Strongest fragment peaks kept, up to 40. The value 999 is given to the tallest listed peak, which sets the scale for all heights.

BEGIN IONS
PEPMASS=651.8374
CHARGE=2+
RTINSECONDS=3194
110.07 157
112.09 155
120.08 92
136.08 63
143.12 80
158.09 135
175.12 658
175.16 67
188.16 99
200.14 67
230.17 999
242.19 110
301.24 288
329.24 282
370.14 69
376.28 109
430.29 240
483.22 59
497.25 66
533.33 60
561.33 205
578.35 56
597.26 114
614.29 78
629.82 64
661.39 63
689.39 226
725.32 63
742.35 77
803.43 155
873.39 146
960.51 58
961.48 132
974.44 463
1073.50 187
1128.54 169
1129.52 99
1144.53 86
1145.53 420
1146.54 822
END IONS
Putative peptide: (tmt)-VTMQNLN(-nh3)DR (prob. 75%) or other (prob. 25%)
Observed mass: 1301.660 Da
Peak assignments:
R-NH3 immonium: 112.09
y(1)-NH3: 158.09
y(1): 175.12
cleaved tag: 230.17
a(1): 301.24
b(1): 329.24
y(3)-NH3: 370.14
b(2): 430.29
y(4)-NH3: 483.22
a(3): 533.33
b(3): 561.33
y(5)-NH3: 597.26
y(5): 614.29
a(4): 661.39
b(4): 689.39
y(6)-NH3: 725.32
y(6): 742.35
b(5): 803.43
y(7): 873.39
y(8): 974.44

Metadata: Species of origin: Homo sapiens. Conditions of this sample: strain: HEK293; material: cell lysate; treatment: anti-myc co-immunoprecipitation (PMP22 bait); extract: anti-myc immunoprecipitate; method: TMT 6-plex, MudPIT LC-MS/MS. The proteins were cleaved with trypsin. Fragmentation was carried out by HCD.